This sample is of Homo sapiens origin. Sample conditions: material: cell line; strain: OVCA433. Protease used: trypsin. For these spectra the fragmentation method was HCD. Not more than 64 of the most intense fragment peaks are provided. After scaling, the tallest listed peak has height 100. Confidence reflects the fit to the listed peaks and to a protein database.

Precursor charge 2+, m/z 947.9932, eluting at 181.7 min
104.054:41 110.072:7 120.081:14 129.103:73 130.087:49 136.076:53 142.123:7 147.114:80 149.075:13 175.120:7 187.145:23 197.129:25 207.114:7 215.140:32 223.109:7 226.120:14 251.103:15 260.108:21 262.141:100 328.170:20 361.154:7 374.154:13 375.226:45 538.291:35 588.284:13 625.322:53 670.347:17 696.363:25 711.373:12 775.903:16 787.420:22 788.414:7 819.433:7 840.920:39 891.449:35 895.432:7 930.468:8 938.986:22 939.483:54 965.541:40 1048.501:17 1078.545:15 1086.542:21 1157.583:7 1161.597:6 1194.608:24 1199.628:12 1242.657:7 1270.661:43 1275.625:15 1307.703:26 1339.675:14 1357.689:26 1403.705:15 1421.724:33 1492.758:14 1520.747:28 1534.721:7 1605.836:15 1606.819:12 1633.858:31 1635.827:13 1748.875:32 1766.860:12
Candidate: LTMQNLNDRLASYLDK (70%); else ITMQNLNDRLASYLDK (30%)
Neutral mass: 1893.972 Da
Assignments (best match):
104.054 → Imm-M
129.103 → y1-18
130.087 → y1-17
136.076 → Imm-Y
147.114 → y1
187.145 → a2
197.129 → b2-18
215.140 → b2
223.109 → int SY-28
251.103 → int SY
260.108 → int MQ
262.141 → y2
328.170 → b3-18
361.154 → int TMQ
375.226 → y3
538.291 → y4
588.284 → b5
625.322 → y5
670.347 → b12-18(2+)
696.363 → y6
711.373 → y12(2+)
840.920 → y14(2+)
891.449 → y15(2+)
938.986 → precursor-18(2+)
939.483 → precursor-17(2+)
965.541 → y8
1086.542 → b9
1194.608 → y10
1199.628 → b10
1270.661 → b11
1307.703 → y11
1339.675 → b12-18
1357.689 → b12
1492.758 → a13
1520.747 → b13
1633.858 → b14
1748.875 → b15